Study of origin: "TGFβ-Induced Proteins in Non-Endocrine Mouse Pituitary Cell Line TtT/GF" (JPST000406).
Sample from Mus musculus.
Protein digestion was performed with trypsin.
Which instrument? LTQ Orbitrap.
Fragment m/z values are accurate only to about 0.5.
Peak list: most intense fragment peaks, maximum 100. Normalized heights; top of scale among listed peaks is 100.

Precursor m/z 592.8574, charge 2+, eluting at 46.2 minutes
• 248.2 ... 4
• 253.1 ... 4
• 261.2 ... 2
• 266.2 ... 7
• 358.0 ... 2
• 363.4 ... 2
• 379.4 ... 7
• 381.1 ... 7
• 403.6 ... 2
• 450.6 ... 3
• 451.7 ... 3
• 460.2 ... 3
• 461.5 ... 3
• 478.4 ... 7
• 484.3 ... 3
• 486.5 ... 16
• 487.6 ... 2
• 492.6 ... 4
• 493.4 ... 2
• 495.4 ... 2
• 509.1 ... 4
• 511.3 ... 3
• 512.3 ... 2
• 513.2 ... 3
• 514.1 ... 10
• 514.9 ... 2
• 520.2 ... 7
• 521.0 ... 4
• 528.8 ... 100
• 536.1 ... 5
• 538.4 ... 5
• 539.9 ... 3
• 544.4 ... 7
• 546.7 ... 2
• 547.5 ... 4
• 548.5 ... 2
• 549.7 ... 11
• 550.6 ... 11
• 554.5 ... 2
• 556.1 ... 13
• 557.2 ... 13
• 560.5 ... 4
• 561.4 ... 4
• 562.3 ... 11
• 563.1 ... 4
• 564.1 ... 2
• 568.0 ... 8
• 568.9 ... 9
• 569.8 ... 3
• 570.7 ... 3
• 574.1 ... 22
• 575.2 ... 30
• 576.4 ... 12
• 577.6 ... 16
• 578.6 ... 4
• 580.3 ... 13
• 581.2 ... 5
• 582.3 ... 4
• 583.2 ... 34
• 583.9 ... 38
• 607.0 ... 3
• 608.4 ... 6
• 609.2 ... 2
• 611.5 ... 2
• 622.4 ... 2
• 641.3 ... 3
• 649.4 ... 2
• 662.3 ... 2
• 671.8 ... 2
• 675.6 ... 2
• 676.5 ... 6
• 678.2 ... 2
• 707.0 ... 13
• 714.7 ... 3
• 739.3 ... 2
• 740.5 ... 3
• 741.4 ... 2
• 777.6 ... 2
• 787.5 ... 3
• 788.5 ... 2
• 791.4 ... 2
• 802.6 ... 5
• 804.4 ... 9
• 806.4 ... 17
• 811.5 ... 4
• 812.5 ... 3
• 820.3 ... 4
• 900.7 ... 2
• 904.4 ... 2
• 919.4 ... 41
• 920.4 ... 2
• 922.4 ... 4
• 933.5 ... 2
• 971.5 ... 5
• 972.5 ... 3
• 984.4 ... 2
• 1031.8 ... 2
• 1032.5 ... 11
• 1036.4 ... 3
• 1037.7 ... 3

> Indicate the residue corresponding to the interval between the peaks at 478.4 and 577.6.
The match is valine (V): gap 99.2, residue mass 99.1.

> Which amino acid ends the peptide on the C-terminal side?
K (lysine).

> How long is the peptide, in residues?
A total of 11 residues.

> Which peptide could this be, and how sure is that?
AGHDQVVVLLK[Label:13C(6)] (99%)

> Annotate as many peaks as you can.
y3 = 379.4, b4 = 381.1, y4 = 478.4, b5 = 509.1, y9²⁺ = 528.8, y10²⁺ = 557.2, y5 = 577.6, y5 13C = 578.6, a6 = 580.3, prec-H2O²⁺ = 583.9, b6 = 608.4, y6 = 676.5, y7-NH3 = 787.5, y7 = 804.4, b8 = 806.4, y8 or b9 = 919.4, b10 = 1032.5

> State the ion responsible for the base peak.
m/z 528.8, ion y9²⁺, the last 9 residues (HDQVVVLLK), charge 2+.